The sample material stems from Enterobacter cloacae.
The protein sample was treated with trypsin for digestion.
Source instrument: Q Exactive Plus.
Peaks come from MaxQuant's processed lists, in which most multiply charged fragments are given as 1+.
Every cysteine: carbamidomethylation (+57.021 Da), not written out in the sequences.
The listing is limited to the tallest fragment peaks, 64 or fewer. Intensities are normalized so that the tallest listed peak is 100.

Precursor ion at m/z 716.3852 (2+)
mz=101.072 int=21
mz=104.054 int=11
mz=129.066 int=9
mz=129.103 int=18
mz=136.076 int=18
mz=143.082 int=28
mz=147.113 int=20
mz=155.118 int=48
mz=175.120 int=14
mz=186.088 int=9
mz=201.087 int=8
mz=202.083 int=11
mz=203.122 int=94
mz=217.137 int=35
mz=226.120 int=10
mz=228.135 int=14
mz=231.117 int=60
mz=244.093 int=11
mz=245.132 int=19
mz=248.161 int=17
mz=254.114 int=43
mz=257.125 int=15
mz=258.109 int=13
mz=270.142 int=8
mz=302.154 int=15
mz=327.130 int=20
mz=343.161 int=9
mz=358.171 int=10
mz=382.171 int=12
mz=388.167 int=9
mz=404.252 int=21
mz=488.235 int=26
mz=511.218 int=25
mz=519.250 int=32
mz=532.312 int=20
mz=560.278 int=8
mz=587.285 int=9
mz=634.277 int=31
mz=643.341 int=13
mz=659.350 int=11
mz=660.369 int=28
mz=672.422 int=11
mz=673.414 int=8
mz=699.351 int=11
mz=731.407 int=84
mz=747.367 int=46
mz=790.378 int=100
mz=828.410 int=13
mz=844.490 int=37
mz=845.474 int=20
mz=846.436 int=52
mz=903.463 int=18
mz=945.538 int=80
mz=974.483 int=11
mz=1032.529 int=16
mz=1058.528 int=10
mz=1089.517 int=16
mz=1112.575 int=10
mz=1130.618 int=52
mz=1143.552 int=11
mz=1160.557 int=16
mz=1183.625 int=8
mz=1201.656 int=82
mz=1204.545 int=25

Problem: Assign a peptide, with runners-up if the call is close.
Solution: VMAGQTLAQQGVTK
Reliability: confident, 99%
Close rivals: none found

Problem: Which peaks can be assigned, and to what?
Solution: 203.12 -> a2, 731.41 -> y7, 1201.66 -> y12, 945.54 -> y9, 231.12 -> b2, 1130.62 -> y11, 844.49 -> y8, 660.37 -> y6, 101.07 -> imm(Q), 404.25 -> y4, 532.31 -> y5, 147.11 -> y1, 129.10 -> y1-H2O, 248.16 -> y2, 302.15 -> b3, 257.13 -> internal QQ, 643.34 -> y6-NH3, 104.05 -> imm(M), 358.17 -> internal AGQT, 129.07 -> internal AG, 186.09 -> internal GQ, 388.17 -> internal MAGQ